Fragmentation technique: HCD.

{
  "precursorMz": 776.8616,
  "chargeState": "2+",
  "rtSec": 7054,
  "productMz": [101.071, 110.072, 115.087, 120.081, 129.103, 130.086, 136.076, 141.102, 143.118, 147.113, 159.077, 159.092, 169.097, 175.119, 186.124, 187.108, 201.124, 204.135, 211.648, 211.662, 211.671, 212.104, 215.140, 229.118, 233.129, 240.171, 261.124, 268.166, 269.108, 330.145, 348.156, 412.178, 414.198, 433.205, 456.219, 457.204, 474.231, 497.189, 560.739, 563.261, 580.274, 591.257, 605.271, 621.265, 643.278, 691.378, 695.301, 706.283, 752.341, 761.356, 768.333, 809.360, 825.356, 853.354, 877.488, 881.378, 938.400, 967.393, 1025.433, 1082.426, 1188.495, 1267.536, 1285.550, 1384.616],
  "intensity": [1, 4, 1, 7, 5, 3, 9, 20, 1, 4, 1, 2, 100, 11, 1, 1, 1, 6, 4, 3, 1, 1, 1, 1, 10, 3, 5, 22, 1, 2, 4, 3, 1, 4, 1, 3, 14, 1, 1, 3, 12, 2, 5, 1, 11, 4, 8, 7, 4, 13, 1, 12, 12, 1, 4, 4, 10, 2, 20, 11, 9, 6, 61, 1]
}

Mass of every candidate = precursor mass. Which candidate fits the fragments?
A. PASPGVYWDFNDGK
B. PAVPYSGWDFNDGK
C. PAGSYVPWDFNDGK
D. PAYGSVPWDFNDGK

Best fit: B

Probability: 99%
Peaks accounted for: 169.097 is b2, 1285.550 is y11, 268.166 is b3, 141.102 is a2, 1025.433 is y9, 580.274 is y5, 643.278 is y11^2, 233.129 is internal PY-CO, 938.400 is y8, 1188.495 is y10, 136.076 is Y immonium, 695.301 is y6, 120.081 is F immonium, 706.283 is internal PYSGWD, 1267.536 is y11-H2O, 204.135 is y2, 129.103 is y1-H2O, 261.124 is internal PY, 147.113 is y1, 348.156 is internal PYS, 881.378 is y7, 433.205 is y4, 130.086 is y1-NH3, 240.171 is a3, 591.257 is internal PYSGW, 330.145 is internal PYS-H2O, 159.092 is W immonium, 186.124 is y2-H2O, 187.108 is y2-NH3, 1384.616 is y12